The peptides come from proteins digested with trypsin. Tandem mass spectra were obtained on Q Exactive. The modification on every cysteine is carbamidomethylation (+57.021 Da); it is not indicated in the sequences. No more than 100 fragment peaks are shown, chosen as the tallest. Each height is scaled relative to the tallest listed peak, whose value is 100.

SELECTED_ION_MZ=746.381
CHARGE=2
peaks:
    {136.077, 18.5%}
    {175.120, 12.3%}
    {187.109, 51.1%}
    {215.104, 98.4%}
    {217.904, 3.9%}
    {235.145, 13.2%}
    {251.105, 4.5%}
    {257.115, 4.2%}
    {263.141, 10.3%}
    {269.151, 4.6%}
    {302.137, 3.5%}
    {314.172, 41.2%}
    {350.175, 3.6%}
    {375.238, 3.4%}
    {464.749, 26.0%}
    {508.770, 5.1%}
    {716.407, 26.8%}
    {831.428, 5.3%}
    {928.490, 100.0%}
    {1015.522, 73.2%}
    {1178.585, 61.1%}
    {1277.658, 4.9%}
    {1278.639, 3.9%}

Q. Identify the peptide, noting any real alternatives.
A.
1. DVVYSPDNNLSLR	99%

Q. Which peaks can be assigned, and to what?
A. 136.077 -> imm(Y), 175.120 -> y1, 187.109 -> a2, 215.104 -> b2, 235.145 -> int. VY-CO, 251.105 -> int. YS, 263.141 -> int. VY, 314.172 -> b3, 350.175 -> int. VYS, 375.238 -> y3, 464.749 -> y8++, 716.407 -> y6, 831.428 -> y7, 928.490 -> y8, 1015.522 -> y9, 1178.585 -> y10, 1277.658 -> y11

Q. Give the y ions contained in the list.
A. y1, y3, y6, y7, y8, y9, y10 and y11.

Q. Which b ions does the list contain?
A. b2 and b3.

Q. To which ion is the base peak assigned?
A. At m/z 928.490 the ion is y8, which denotes the last 8 residues (PDNNLSLR), charge 1+.

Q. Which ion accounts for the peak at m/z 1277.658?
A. m/z 1277.658 is identified as y11, representing the last 11 residues (VYSPDNNLSLR), charge 1+.